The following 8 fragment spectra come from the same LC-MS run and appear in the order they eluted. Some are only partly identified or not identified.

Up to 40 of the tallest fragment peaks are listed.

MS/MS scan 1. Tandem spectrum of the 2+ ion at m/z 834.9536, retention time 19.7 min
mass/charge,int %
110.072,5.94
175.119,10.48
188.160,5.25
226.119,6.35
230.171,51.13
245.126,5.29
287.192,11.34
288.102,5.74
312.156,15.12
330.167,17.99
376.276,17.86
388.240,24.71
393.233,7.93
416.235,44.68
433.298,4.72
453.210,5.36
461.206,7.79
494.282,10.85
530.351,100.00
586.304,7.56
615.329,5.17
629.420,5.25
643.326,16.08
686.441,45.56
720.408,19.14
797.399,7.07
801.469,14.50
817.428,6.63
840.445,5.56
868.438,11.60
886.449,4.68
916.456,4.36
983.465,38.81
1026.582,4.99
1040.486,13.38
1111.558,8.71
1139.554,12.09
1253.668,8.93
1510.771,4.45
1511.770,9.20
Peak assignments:
y1 +K[+229.1629]: 376.276
y2 +G: 433.298
y3 +P: 530.351
y4 +V: 629.420
y5 +G: 686.441
y6 +D: 801.469
y9 +PGA: 1026.582
y12 +P[+15.9949]GG: 1253.668
b1 +[+229.1629]-G: 287.192
b2 +E: 416.235
b4 +P[+15.9949]G: 586.304
b5 +G: 643.326
b7 +PG: 797.399
b8 +A: 868.438
b9 +D: 983.465
b10 +G: 1040.486
b11 +V: 1139.554
a2: 388.240
a5: 615.329
a8: 840.445
a11: 1111.558
int(PGA): 226.119
int(P[+15.9949]GGPGA): 453.210
whole tag: 230.171
Top hit: [+229.1629]-GEP[+15.9949]GGPGADGVPGK[+229.1629] (0.75)

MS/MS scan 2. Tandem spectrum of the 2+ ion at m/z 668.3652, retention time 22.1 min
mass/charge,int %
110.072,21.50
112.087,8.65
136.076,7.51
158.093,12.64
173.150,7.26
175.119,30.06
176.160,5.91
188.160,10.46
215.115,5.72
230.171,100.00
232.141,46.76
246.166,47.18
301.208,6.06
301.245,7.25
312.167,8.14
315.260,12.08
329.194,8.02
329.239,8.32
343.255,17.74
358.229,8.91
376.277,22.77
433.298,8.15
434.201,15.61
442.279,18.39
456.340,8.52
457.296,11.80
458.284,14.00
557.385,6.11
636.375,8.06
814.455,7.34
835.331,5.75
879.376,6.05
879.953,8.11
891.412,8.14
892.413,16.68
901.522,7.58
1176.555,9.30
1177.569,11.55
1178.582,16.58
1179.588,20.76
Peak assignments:
y1 +R: 175.119
y2 +G: 232.141
y4 +SD: 434.201
y8: 879.376
b1 +[+229.1629]-L: 343.255
b2 +L: 456.340
b3 +T: 557.385
b6 +QTD: 901.522
y1-NH3: 158.093
y2-NH3: 215.115
a1: 315.260
imm R-NH3: 112.087
whole tag: 230.171
Top hit: [+229.1629]-LLTQTDSDGR selected as M+1 (0.99)
PTMs: a TMT 6/10/11-plex tag on the N-terminus; From protein: Cartilage intermediate layer protein 1 (CILP, O75339); Position in protein: 252-261

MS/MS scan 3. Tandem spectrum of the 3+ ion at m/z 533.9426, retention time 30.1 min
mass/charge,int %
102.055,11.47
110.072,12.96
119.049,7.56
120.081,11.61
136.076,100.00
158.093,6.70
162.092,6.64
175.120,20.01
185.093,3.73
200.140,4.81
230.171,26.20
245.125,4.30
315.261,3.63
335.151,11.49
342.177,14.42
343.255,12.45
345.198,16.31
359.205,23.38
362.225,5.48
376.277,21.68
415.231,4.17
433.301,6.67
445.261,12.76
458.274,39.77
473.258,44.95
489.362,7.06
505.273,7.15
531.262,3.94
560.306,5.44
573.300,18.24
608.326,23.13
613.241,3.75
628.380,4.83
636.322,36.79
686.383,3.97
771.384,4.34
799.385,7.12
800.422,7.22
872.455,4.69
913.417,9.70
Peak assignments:
y1 +R: 175.120
y3 +PS: 359.205
y4 +V: 458.274
y5 +D: 573.300
y6 +I: 686.383
y7 +N: 800.422
b1 +[+229.1629]-D: 345.198
b2 +Q: 473.258
b3 +Y: 636.322
b4 +Y: 799.385
y1-NH3: 158.093
y2-NH3: 245.125
y3-NH3: 342.177
a2: 445.261
a3: 608.326
int(PS): 185.093
imm Y: 136.076
whole tag: 230.171
Top hit: [+229.1629]-DQYYNIDVPSR selected as M+1 (0.99)
PTMs: a TMT 6/10/11-plex tag on the N-terminus; From protein: Proteoglycan 4 (PRG4, Q92954); Position in protein: 1373-1383

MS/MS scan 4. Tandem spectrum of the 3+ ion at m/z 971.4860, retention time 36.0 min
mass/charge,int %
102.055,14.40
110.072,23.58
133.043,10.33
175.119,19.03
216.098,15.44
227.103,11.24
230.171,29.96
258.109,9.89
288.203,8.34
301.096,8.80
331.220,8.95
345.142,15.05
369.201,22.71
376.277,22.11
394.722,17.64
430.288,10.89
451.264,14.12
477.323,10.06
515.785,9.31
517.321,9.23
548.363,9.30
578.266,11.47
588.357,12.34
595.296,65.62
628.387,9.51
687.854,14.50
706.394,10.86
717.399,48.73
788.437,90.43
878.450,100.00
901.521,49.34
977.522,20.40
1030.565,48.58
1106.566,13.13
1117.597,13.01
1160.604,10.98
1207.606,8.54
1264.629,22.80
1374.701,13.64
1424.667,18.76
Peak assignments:
y1 +K[+229.1629]: 376.277
b4: 788.437
b4++: 394.722
b5 +L: 901.521
b5++: 451.264
b6 +E: 1030.565
b6++: 515.785
b7 +S: 1117.597
imm E: 102.055
imm H: 110.072
Top hit: [+229.1629]-QHHRLESRYSSSSGGSYEEEK[+229.1629] selected as M+1 (0.75)

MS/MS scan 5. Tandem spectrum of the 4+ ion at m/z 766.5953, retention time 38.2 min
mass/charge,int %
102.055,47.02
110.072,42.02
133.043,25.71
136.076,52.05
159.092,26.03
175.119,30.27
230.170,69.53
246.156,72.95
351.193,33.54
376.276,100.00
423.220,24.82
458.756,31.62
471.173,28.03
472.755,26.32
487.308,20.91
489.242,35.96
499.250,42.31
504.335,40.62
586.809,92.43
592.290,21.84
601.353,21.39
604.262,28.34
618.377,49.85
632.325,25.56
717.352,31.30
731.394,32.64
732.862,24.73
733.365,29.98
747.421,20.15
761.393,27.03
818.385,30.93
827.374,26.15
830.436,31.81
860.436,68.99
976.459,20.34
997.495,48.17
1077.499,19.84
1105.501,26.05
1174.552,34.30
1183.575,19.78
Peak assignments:
y1 +K[+229.1629]: 376.276
y2 +Q: 504.335
y3 +N: 618.377
y4 +E: 747.421
b3 +[+229.1629]-DTW: 632.325
b4 +V: 731.394
b5 +E: 860.436
b6 +H: 997.495
b6++: 499.250
b7 +W: 1183.575
b7++: 592.290
b11++: 827.374
y2-NH3: 487.308
y3-NH3: 601.353
int(PEED): 471.173
imm E: 102.055
imm H: 110.072
imm C(cam): 133.043
imm W: 159.092
whole tag: 230.170
Top hit: [+229.1629]-DTWVEHWPEEDEC[+57.0215]QDEENQK[+229.1629] selected as M+2 (0.95)
PTMs: a TMT 6/10/11-plex tag on the N-terminus, carbamidomethylation on C13 and a TMT 6/10/11-plex tag on K20; From protein: Complement C3 (C3, P01024); Position in protein: 1625-1644

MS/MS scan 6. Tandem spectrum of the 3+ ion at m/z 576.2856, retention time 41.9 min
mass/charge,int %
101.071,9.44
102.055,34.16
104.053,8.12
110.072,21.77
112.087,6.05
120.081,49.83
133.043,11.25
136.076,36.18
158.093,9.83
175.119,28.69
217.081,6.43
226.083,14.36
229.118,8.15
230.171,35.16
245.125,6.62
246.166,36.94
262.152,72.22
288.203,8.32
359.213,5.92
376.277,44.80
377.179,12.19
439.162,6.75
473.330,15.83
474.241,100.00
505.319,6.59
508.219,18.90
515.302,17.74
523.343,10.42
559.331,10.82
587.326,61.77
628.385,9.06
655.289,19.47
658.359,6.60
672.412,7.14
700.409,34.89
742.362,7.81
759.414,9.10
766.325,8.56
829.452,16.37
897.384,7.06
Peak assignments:
y1 +R: 175.119
y2 +S: 262.152
y3 +D: 377.179
y4 +M: 508.219
y5 +F: 655.289
y7 +NQ: 897.384
b1 +[+229.1629]-E: 359.213
b2 +D: 474.241
b3 +I: 587.326
b4 +L: 700.409
b5 +E: 829.452
y1-NH3: 158.093
y2-NH3: 245.125
y6-NH3: 766.325
a3: 559.331
a4: 672.412
int(DI): 229.118
imm Q: 101.071
imm E: 102.055
imm M: 104.053
imm R-NH3: 112.087
imm F: 120.081
whole tag: 230.171
Top hit: [+229.1629]-EDILENQFMDSR selected as M+1 (0.99)
PTMs: a TMT 6/10/11-plex tag on the N-terminus; From protein: Glutathione S-transferase Mu 2 (GSTM2, P28161); Position in protein: 97-108

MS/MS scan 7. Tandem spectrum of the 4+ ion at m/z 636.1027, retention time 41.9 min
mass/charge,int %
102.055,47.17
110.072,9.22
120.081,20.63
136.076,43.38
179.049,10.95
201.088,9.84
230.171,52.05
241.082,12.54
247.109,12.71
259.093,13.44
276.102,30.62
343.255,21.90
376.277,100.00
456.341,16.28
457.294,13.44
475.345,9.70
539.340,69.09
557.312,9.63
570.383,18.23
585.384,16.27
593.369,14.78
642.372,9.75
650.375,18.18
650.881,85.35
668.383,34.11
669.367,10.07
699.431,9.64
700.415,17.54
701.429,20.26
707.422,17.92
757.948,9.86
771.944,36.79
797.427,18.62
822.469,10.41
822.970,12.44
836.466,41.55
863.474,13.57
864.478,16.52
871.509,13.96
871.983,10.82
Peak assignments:
y1 +K[+229.1629]: 376.277
y2 +Y: 539.340
y3 +E: 668.383
y4 +E: 797.427
b1 +[+229.1629]-I: 343.255
b2 +L: 456.341
b3 +E: 585.384
b4 +N: 699.431
b6++ +EK[+229.1629]: 593.369
b7++ +D: 650.881
b8++ +L: 707.422
b9++ +E: 771.944
b10++ +E: 836.466
b11++ +A: 871.983
y3-H2O: 650.375
b7-NH3++: 642.372
b11-NH3++: 863.474
int(EA): 201.088
int(EE-H2O): 241.082
int(EE): 259.093
imm E: 102.055
imm Y: 136.076
whole tag: 230.171
Top hit: [+229.1629]-ILENEK[+229.1629]DLEEAEEYK[+229.1629] selected as M+2 (0.99)
PTMs: a TMT 6/10/11-plex tag on the N-terminus, a TMT 6/10/11-plex tag on K6 and a TMT 6/10/11-plex tag on K15; From protein: Tubulin-specific chaperone A (TBCA, O75347); Position in protein: 81-95

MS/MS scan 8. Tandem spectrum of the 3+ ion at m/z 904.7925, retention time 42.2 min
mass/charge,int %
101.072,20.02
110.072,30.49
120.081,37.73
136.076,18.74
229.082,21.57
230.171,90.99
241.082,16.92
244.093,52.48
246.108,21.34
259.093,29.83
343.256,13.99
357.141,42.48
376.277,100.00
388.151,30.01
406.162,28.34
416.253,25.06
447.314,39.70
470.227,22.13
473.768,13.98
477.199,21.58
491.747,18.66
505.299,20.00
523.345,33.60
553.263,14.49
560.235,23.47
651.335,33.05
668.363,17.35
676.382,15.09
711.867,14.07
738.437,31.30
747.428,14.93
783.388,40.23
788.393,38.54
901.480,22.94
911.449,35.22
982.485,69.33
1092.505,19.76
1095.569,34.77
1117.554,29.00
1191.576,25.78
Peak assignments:
y1 +K[+229.1629]: 376.277
y2 +A: 447.314
y4 +NN[+0.9840]: 676.382
y5 +A: 747.428
y8 +DDD: 1092.505
y9 +V: 1191.576
b2 +[+229.1629]-QF: 505.299
b3 +Y: 668.363
b4 +D: 783.388
b5 +Q: 911.449
b6 +A: 982.485
b7 +L: 1095.569
b3-NH3: 651.335
int(DQ): 244.093
imm Q: 101.072
imm F: 120.081
imm Y: 136.076
whole tag: 230.171
Top hit: [+229.1629]-QFYDQALQQAVVDDDANN[+0.9840]AK[+229.1629] (0.85); alternatively [+229.1629]-QFYDQALQQAVVDDDAN[+0.9840]NAK[+229.1629] (0.15)
Same sequence; the site is what is uncertain.
PTMs: a TMT 6/10/11-plex tag on the N-terminus, deamidation on N18 and a TMT 6/10/11-plex tag on K20; Precursor mass error: +4.1 ppm; From protein: CD81 antigen (CD81, P60033); Position in protein: 125-144

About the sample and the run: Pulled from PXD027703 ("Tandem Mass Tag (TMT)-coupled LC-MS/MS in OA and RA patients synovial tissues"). Sample species: Homo sapiens. Quantitative proteomics comparing synovial tissue from rheumatoid arthritis and osteoarthritis patients undergoing joint replacement. Patient samples were pooled into three groups per disease, TMT-labelled, combined into one multiplex and fractionated by high pH reversed phase; each run is one fraction of the mixed sample. Experimental condition: run type: fraction series; material: synovial tissue; mixed groups: rheumatoid arthritis pools and osteoarthritis pools; extract: high pH reversed-phase peptide fraction. Enzymatic digestion was performed using trypsin. Spectra from Q Exactive, fragmentation method HCD.